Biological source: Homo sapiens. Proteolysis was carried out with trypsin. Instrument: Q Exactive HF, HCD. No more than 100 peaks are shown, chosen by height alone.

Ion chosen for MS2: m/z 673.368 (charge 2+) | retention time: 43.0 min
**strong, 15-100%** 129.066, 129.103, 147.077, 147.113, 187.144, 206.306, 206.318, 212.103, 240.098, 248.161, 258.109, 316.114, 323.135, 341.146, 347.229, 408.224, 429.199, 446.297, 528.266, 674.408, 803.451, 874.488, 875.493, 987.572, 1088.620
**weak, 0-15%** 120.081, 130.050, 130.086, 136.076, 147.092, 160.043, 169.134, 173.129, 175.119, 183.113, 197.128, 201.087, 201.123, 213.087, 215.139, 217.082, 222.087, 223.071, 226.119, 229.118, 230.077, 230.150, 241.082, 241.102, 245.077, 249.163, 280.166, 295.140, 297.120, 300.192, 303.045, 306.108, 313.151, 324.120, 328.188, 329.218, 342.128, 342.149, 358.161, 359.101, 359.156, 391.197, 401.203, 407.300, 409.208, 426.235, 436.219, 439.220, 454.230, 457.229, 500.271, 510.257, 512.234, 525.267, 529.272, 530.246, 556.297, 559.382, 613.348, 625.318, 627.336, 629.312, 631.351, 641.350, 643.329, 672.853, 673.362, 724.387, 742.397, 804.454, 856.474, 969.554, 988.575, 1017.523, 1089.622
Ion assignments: 129.103 -> y1-H2O+ | 130.086 -> y1-NH3+ | 147.113 -> y1+ | 173.129 -> int. VT-CO | 183.113 -> int. VT-H2O | 187.144 -> int. TI-CO | 197.128 -> int. TI-H2O | 201.087 -> int. AE | 201.123 -> int. VT | 215.139 -> int. TI | 217.082 -> int. ED-CO | 229.118 -> int. DL | 230.150 -> y2-H2O+ | 240.098 -> b2-H2O+ | 241.082 -> b2-NH3+ | 241.102 -> b2-H2O+ iso1 | 245.077 -> int. ED | 248.161 -> y2+ | 249.163 -> y2+ iso1 | 258.109 -> b2+ | 300.192 -> int. VVT | 316.114 -> int. AED | 328.188 -> int. DLV | 329.218 -> y3-H2O+ | 341.146 -> b3-H2O+ | 342.128 -> b3-NH3+ | 342.149 -> b3-H2O+ iso1 | 347.229 -> y3+ | 358.161 -> int. EDL | 359.156 -> b3+ | 429.199 -> int. IAED | 446.297 -> y4+ | 454.230 -> b4-H2O+ | 457.229 -> int. EDLV | 525.267 -> b5-H2O+ | 559.382 -> y5+ | 673.362 -> precursor++ | 803.451 -> y7+ | 804.454 -> y7+ iso1 | 856.474 -> y8-H2O+ | 874.488 -> y8+ | 875.493 -> y8+ iso1 | 969.554 -> y9-H2O+ | 987.572 -> y9+ | 988.575 -> y9+ iso1 | 1088.620 -> y10+ | 1089.622 -> y10+ iso1
Top hit: EQTIAEDLVVTK
Confidence in the match: very strong, 99%
Mods: none
Theoretical neutral mass: 1344.7137 Da
Intensity explained: 60%
Bond coverage: 9 of 11
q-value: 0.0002
From protein: Proliferation-associated protein 2G4 (PA2G4, Q9UQ80)
Precursor neutral mass: 1344.721 Da
Order not shown by the fragments: E1-Q2, E6-D7